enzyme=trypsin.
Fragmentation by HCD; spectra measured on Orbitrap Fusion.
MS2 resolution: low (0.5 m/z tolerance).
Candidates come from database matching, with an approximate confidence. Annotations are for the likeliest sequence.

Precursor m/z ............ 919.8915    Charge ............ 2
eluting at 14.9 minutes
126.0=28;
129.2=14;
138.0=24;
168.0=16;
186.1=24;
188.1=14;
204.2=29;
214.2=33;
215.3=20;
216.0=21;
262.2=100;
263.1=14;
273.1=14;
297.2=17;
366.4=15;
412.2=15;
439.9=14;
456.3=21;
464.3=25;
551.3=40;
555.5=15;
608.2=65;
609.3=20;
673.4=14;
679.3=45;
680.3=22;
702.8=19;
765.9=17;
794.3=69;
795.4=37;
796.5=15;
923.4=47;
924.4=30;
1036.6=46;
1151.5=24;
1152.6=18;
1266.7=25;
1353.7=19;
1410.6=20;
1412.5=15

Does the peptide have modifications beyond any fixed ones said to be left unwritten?
No.

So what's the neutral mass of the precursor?
1837.768 Da = 2 × (m/z − 1.00728).

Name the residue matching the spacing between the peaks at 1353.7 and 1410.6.
The difference is 56.9, which corresponds to glycine (G), residue mass 57.0.

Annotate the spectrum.
262.2 -> y2 +SR; 464.3 -> y4 +SD; 551.3 -> y5 +S; 608.2 -> y6 +G; 679.3 -> y7 +A; 794.3 -> y8 +D; 923.4 -> y9 +E; 1036.6 -> y10 +L; 1151.5 -> y11 +D; 1266.7 -> y12 +D; 1353.7 -> y13 +S; 1410.6 -> y14 +G; 214.2 -> b2 +VN; 297.2 -> b3-H2O; 412.2 -> b4-NH3; 186.1 -> a2; 609.3 -> y6 13C; 680.3 -> y7 13C; 795.4 -> y8 13C; 924.4 -> y9 13C; 1152.6 -> y11 13C

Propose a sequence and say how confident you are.
VNTNGSDDLEDAGSSDSR (prob. 99%)

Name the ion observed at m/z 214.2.
At m/z 214.2 the ion is b2, which denotes the first 2 residues (VN), charge 1+.